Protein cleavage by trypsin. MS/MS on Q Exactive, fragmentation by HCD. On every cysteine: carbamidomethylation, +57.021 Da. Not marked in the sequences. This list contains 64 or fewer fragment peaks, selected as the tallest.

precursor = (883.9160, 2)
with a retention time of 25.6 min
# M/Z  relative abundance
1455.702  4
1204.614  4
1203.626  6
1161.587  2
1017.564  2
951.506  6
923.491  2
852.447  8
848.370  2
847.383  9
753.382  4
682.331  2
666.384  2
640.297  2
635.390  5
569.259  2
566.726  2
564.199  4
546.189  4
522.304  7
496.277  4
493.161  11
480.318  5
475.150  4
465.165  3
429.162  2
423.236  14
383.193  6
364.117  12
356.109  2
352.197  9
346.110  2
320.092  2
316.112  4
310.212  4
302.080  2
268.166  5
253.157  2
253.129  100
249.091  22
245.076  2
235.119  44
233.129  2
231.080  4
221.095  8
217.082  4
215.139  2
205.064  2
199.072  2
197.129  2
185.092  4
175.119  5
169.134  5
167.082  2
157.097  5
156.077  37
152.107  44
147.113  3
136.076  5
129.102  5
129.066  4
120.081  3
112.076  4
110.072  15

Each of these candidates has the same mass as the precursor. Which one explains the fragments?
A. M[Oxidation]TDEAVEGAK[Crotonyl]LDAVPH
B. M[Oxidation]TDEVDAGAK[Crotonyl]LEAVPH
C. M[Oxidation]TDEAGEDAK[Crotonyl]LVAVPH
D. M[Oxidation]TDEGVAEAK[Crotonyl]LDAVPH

Option C.

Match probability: 0.90
Annotated peaks:
ion	m/z
y2	253.129
y2-H2O	235.119
y1	156.077
b2	249.091
imm H	110.072
y4	423.236
b3	364.117
b4	493.161
y3	352.197
a2	221.095
y5	522.304
int(DAK[Crotonyl])	383.193
y11	1203.626
int(VP-CO)	169.134
int(AK[Crotonyl])	268.166
y6	635.390
int(AK[Crotonyl]LV)	480.318
int(DAK[Crotonyl]L)	496.277
b4-H2O	475.150
int(TD)	217.082
b2-CH4SO	185.092
b5	564.199
int(DEA)	316.112
int(AG)	129.066
b5-H2O	546.189
b2-H2O	231.080
int(K[Crotonyl]L)	310.212
a4	465.165
int(DE)	245.076
int(TD-H2O)	199.072
y9	1017.564
int(VP)	197.129
b10^2	566.726
b3-H2O	346.110
b4-CH4SO	429.162